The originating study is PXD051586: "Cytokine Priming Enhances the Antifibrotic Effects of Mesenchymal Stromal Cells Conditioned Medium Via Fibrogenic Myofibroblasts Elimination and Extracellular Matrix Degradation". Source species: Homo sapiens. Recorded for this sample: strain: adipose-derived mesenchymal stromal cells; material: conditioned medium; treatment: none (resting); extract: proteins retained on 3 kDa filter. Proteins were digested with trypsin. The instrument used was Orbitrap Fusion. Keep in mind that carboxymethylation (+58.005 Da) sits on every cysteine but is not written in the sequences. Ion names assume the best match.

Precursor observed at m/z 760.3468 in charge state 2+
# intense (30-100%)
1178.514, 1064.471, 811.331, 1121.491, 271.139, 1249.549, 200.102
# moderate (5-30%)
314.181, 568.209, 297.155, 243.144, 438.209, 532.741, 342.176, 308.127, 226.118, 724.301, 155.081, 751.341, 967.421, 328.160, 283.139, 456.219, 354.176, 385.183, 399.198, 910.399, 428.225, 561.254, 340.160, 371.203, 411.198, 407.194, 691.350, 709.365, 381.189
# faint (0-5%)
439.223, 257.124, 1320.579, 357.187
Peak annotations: 155.081 -> GP internal, 200.102 -> b3, 243.144 -> a4, 257.124 -> AAGG internal, 271.139 -> b4, 283.139 -> AGGP internal, 308.127 -> y2, 314.181 -> a5, 342.176 -> b5, 371.203 -> a6, 381.189 -> b6-H2O, 399.198 -> b6, 407.194 -> y3, 428.225 -> a7, 438.209 -> b7-H2O, 456.219 -> b7, 532.741 -> y10++, 561.254 -> y11++, 568.209 -> y4, 691.350 -> b10-H2O, 709.365 -> b10, 724.301 -> y6, 751.341 -> precursor-H2O++, 811.331 -> y7, 910.399 -> y8, 967.421 -> y9, 1064.471 -> y10, 1121.491 -> y11, 1178.514 -> y12, 1249.549 -> y13, 1320.579 -> y14
Peptide call: AGAAAGGPGVSGVCVCK, probability 99%
Modified residues: only the fixed ones
Molecular formula: C61H102N18O23S2
Theoretical neutral mass: 1518.6807 Da
Precursor mass error: -1.1 ppm
Explained intensity: 88%
Bond coverage: 12 of 16
Protein's organism: Homo sapiens
Stretches of unproven order: A1-A3, G12-V13, C16-K17